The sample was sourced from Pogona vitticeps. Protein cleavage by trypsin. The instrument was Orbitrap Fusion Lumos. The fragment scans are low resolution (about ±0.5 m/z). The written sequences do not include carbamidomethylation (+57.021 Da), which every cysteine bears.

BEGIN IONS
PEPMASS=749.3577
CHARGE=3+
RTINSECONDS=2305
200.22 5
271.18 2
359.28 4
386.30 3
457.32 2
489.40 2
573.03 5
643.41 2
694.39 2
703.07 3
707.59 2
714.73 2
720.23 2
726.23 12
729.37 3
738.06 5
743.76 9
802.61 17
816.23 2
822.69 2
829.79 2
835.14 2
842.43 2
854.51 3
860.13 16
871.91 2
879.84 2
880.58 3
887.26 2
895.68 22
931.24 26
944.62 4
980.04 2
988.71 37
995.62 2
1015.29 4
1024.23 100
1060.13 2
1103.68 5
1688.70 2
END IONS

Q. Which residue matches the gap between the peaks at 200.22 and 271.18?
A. A residue mass of 71.04, that of alanine (A), matches the observed gap of 70.96.

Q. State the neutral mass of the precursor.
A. 2245.051 Da, where the mass equals 3 times (m/z − 1.00728).

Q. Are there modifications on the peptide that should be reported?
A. The answer is no.

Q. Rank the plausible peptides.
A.
1) AKADAADQAAQSARQECDIAR: secure, 99%

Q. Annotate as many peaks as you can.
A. 200.22 = b2; 271.18 = b3; 359.28 = y3; 386.30 = b4; 643.41 = b7; 703.07 = y12++; 729.37 = y13-H2O++; 743.76 = precursor-H2O+++; 802.61 = y14++; 842.43 = b9; 860.13 = y15++; 895.68 = y16++; 931.24 = y17++; 944.62 = b18++; 988.71 = y18++; 1015.29 = y19-H2O++; 1024.23 = y19++

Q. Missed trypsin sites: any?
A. The missed-cleavage count is 2, with no cut after K2 and R14.